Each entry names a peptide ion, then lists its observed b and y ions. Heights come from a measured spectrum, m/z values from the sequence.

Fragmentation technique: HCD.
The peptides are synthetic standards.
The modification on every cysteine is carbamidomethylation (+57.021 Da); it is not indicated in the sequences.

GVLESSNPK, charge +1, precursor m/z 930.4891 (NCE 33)
147.113 <80> y1
157.097 <80> b2
244.166 <999> y2
270.181 <330> b3
358.208 <490> y3
399.224 <260> b4
445.241 <370> y4
486.256 <120> b5
532.273 <609> y5
573.288 <110> b6
661.315 <310> y6
687.331 <120> b7
774.399 <250> y7
784.384 <40> b8

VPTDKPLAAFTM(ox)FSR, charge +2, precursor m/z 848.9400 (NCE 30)
175.119 <40> y1
197.128 <180> b2
262.151 <20> y2
298.176 <100> b3
409.219 <20> y3
413.203 <300> b4
541.298 <549> b5
556.255 <10> y4
578.795 <50> y10^2
638.351 <30> b6
642.842 <180> y11^2
657.302 <30> y5
700.356 <50> y12^2
750.879 <60> y13^2
751.435 <50> b7
799.406 <509> y14^2
804.371 <70> y6
822.472 <60> b8
875.408 <140> y7
893.509 <30> b9
946.445 <110> y8
1040.578 <10> b10
1059.529 <70> y9
1156.582 <999> y10
1284.677 <60> y11
1399.704 <40> y12
1500.752 <80> y13

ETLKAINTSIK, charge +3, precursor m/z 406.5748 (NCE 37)
147.113 <999> y1
260.197 <492> y2
347.229 <447> y3
436.248 <60> b8^2
437.771 <60> y8^2
448.277 <388> y4
543.314 <45> b5
562.320 <343> y5
675.404 <104> y6
746.441 <239> y7
874.536 <30> y8

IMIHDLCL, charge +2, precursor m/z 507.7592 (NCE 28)
132.102 <569> y1
245.132 <220> b2
292.133 <569> y2
305.655 <60> b5^2
362.197 <60> b6^2
405.217 <20> y3
442.212 <60> b7^2
495.275 <110> b4
610.302 <999> b5
657.302 <170> y5
723.386 <979> b6
770.387 <639> y6
883.416 <649> b7
901.427 <480> y7

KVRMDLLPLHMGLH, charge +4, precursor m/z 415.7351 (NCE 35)
156.077 <999> y1
229.115 <10> y4^2
269.161 <100> y2
297.644 <320> y5^2
315.673 <50> b5^2
326.182 <220> y3
354.187 <40> y6^2
372.215 <80> b6^2
402.713 <250> y7^2
428.757 <120> b7^2
457.223 <370> y4
459.255 <40> y8^2
477.284 <70> b8^2
478.257 <20> y12^3
511.279 <90> y13^3
533.826 <20> b9^2
594.282 <220> y5
602.355 <10> b10^2
630.339 <50> b5
707.366 <50> y6
743.423 <50> b6
804.419 <90> y7
856.507 <60> b7

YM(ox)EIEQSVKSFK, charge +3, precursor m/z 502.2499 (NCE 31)
147.113 <999> y1
294.181 <135> y2
311.106 <307> b2
348.208 <77> y6^2
381.213 <384> y3
412.237 <115> y7^2
440.149 <173> b3
476.759 <307> y8^2
509.308 <307> y4
533.301 <327> y9^2
553.233 <173> b4
597.822 <807> y10^2
608.377 <211> y5
671.340 <557> y11^2
695.409 <403> y6
823.467 <154> y7
952.510 <384> y8

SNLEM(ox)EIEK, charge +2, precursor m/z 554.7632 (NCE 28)
147.113 <190> y1
202.082 <999> b2
276.155 <160> y2
315.166 <160> b3
389.239 <80> y3
444.209 <20> b4
454.226 <220> y7^2
511.247 <60> y8^2
518.282 <120> y4
665.317 <539> y5
720.287 <20> b6
794.360 <799> y6
833.371 <20> b7
907.444 <719> y7